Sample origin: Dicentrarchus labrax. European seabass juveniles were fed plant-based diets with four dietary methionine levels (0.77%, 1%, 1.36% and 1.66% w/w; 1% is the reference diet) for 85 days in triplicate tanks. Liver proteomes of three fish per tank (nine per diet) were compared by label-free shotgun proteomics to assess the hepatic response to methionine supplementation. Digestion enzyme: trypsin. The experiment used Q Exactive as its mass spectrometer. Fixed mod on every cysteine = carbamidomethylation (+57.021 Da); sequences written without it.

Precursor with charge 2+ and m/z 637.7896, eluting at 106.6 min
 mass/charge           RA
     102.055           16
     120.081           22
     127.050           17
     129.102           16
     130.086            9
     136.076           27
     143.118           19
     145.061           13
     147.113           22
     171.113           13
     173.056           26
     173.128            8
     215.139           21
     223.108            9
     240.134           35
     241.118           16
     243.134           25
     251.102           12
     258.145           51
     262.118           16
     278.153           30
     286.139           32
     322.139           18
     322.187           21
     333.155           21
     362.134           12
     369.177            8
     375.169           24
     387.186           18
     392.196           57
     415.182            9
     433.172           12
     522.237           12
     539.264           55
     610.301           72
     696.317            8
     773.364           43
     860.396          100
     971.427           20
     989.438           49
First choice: N[Deamidated]GLESYAFNMK [98%]
Calculated mass: 1273.5649 Da
Stretches of unproven order: N1-G2
Explained peaks: {"immonium E": 102.055, "immonium F": 120.081, "y1-H2O": 129.102, "y1-NH3": 130.086, "immonium Y": 136.076, "internal GL-CO": 143.118, "a2": 145.061, "y1": 147.113, "internal GL": 171.113, "b2": 173.056, "internal LE-CO": 215.139, "internal SY-CO": 223.108, "internal LE": 243.134, "internal SY": 251.102, "a3": 258.145, "internal FN": 262.118, "y2": 278.153, "b3": 286.139, "internal SYA": 322.139, "internal AFN": 333.155, "y3-NH3": 375.169, "y6^2": 387.186, "y3": 392.196, "b4": 415.182, "y4-NH3": 522.237, "y4": 539.264, "y5": 610.301, "y6": 773.364, "y7": 860.396, "y8-H2O": 971.427, "y8": 989.438}